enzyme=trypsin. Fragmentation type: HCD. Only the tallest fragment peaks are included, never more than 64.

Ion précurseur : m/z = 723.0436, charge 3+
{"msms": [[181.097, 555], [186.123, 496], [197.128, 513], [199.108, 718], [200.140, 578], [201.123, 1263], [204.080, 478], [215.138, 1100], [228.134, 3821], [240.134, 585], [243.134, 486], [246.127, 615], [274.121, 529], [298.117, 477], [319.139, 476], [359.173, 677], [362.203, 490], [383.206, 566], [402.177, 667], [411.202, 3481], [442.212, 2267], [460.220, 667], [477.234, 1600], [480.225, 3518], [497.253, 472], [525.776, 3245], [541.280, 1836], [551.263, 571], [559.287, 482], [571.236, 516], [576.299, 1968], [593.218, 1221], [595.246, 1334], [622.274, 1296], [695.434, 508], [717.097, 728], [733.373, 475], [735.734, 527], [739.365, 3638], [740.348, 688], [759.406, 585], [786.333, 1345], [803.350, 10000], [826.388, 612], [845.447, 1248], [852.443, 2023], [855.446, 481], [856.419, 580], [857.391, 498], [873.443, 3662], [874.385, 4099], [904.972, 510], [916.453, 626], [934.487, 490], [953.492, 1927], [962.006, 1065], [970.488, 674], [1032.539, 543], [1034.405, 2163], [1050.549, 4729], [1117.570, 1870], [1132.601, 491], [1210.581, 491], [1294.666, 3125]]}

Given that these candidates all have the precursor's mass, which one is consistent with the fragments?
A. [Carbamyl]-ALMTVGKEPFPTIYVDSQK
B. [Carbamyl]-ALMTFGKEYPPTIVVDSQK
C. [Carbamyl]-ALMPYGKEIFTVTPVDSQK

A
Tally of matched b and y ions: 17 for A, 8 for B and 8 for C.

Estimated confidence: 99%
Interpreted peaks: internal PT-H2O = 181.097, internal GK = 186.123, internal TI-H2O = 197.128, internal PT = 199.108, a(2) = 200.140, internal TV = 201.123, internal TI = 215.138, b(2) = 228.134, b(3) = 359.173, y(3) = 362.203, b(4)-H2O = 442.212, b(4) = 460.220, y(4) = 477.234, y(9)++ = 525.776, b(5)-H2O = 541.280, b(5) = 559.287, y(5) = 576.299, y(6) = 739.365, y(15)-H2O++ = 845.447, y(7) = 852.443, b(8)-H2O = 855.446, b(8)-NH3 = 856.419, b(8) = 873.443, y(16)++ = 904.972, y(8) = 953.492, b(9) = 970.488, y(9)-H2O = 1032.539, y(9) = 1050.549, b(10) = 1117.570, y(11) = 1294.666